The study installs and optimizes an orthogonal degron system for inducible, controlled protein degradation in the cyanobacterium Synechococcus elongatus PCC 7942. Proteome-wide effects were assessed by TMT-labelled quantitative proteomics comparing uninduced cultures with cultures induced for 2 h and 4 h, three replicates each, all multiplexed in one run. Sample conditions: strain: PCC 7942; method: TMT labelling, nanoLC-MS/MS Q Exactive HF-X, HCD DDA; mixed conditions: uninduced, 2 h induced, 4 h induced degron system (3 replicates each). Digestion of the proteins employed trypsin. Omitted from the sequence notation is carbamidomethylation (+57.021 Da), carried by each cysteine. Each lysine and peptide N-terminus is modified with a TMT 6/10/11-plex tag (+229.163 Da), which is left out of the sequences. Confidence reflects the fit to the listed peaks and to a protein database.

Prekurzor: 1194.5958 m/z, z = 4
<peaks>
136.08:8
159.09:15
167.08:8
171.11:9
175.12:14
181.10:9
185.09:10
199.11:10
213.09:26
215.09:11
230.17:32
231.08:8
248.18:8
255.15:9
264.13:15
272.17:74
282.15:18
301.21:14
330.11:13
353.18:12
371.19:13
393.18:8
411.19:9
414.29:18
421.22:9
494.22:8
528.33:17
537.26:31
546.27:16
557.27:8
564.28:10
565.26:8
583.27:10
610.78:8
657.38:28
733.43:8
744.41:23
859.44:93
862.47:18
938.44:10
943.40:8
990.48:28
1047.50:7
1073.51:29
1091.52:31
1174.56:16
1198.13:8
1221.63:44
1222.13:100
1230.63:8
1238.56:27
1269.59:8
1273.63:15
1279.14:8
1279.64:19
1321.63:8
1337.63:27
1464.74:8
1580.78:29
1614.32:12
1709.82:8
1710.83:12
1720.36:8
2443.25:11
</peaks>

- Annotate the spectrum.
  175.12 y1 | 272.17 y2 | 564.28 y4 | 938.44 y7 | 1269.59 y10 | 1580.78 y13 | 1709.82 y14 | 1221.63 y18 2+ | 1279.14 y19 2+ | 301.21 b1 | 414.29 b2 | 528.33 b3 | 657.38 b4 | 744.41 b5 | 859.44 b6 | 990.48 b7 | 1091.52 b8 | 1238.56 b9 | 1337.63 b10 | 255.15 y2-NH3 | 546.27 y4-H2O | 583.27 y9-NH3 2+ | 1073.51 b8-H2O | 1174.56 b9-CH4SO | 1273.63 b10-CH4SO | 171.11 int(PT-CO) | 181.10 int(PT-H2O) | 185.09 int(PD-CO) | 199.11 int(PT) | 213.09 int(PD) | 371.19 int(PTTA) | 411.19 int(PDPT) | 557.27 int(PTTAW) | 733.43 int(PFMK) | 862.47 int(PFMKE) | 136.08 Y immonium | 159.09 W immonium | 230.17 cleaved tag | 1222.13 y18 2+ isotope | 1279.64 y19 2+ isotope | 1710.83 y14 isotope

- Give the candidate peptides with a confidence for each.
  AINESDMTM(ox)VPDPTTAWIDPFMKEPTLSMICTIYEPR
Confidence: 90%